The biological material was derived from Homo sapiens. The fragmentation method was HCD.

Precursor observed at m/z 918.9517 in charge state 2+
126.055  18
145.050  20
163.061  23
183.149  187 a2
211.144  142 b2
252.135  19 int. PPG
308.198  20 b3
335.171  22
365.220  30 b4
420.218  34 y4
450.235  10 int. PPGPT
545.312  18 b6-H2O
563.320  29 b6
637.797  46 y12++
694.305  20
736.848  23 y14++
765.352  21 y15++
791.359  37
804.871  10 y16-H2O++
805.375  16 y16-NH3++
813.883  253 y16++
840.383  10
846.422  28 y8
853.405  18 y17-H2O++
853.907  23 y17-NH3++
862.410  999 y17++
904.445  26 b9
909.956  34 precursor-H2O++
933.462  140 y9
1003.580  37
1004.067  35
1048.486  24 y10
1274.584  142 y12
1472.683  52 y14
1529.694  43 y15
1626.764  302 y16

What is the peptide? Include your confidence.
  LPPGPTPEDSPSLETGSR (very high, 99%)

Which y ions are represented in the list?
y4, y8, y9, y10, y12, y14, y15, y16 and y17.

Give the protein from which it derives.
Golgi reassembly-stacking protein 1 (GORASP1, Q9BQQ3), residues 232 to 249.